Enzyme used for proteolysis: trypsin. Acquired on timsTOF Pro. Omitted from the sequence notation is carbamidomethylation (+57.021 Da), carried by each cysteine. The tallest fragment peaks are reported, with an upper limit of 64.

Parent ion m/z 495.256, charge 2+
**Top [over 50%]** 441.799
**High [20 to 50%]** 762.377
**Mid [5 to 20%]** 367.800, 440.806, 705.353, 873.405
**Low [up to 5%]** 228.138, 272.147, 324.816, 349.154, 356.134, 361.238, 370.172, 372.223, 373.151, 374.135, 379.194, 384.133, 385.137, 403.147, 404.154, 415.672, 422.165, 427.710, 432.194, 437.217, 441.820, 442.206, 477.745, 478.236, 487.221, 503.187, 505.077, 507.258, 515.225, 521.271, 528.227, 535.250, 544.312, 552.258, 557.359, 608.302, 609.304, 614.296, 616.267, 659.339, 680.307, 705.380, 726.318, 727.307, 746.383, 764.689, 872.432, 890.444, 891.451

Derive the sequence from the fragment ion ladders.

Precursor neutral mass is 988.497 Da (m/z 495.256, charge state 2+).

y-ion series, C-terminus onward, starting at 19.018 (water plus a proton):
y? 361.238: +342.220 = a stretch that the mass alone does not identify
y? 521.271: +160.033 = C(+57.02)
y? 608.302: +87.031 = S
y? 705.353: +97.051 = P
y? 762.377: +57.024 = G
y? 890.444: +128.067 = Q
Subtracting the last y ion from MH+: 99.06 = V

From these steps alone: VQGPSC[gap 342.220].

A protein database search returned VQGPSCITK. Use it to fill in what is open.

- ITK: calculated 342.227, observed 342.220
Peptide mass: 988.501 Da (calculated).

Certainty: secure
Assignments: 361.238 = y(3), 521.271 = y(4), 608.302 = y(5), 705.353 = y(6), 762.377 = y(7), 890.444 = y(8), 872.432 = y(8)-H2O, 873.405 = y(8)-NH3, 370.172 = internal QGPS